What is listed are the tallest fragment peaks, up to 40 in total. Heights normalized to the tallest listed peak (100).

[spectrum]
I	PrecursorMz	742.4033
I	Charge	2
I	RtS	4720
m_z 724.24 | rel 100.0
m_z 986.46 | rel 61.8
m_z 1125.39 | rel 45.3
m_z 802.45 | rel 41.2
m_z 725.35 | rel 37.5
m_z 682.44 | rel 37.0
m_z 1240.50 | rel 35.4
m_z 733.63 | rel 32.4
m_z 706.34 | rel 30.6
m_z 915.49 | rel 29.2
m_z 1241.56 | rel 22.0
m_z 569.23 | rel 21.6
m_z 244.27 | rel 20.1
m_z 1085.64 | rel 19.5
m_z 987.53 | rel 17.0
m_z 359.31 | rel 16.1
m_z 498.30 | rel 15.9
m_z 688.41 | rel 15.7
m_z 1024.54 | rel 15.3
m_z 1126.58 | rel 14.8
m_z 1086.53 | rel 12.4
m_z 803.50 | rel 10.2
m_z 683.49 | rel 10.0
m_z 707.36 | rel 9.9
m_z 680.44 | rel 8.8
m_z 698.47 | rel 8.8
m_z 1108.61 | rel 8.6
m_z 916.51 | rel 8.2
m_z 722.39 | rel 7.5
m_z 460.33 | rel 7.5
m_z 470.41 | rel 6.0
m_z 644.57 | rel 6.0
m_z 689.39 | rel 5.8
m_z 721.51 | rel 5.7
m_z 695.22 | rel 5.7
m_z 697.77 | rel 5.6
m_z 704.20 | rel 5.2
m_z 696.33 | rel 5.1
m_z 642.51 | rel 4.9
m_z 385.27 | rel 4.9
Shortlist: {"GIDIVAINDLTDPK": "99%"}
Mods: none | Calculated monoisotopic mass: 1482.7930 Da | Mass error: -0.6 ppm | Matched intensity: 68% | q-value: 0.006 | Residues the ladder does not order: G1-I4, D9-L10, P13-K14
Fragment assignments: 986.46 y9; 1125.39 b11; 802.45 y7; 682.44 b7; 1240.50 b12; 733.63 precursor-H2O(2+); 915.49 y8; 1241.56 b12+i; 569.23 b6; 244.27 y2; 1085.64 y10; 987.53 y9+i; 359.31 y3; 498.30 b5; 688.41 y6; 1024.54 b10; 1126.58 b11+i; 1086.53 y10+i; 803.50 y7+i; 683.49 b7+i; 1108.61 b11-NH3; 916.51 y8+i; 460.33 y4; 470.41 a5; 689.39 y6+i

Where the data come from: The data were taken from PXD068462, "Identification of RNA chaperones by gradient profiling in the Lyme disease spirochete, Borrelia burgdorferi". Sample details: run type: fraction series; organism: Borreliella burgdorferi; strain: B31-5A4; material: cell lysate; medium: BSK-II medium; extract: glycerol gradient 10-40% fraction; fraction: fraction 10. The peptides result from digestion with trypsin. Fragmentation: CID; instrument: LTQ Orbitrap Velos. The fragment scans are low resolution (about ±0.5 m/z).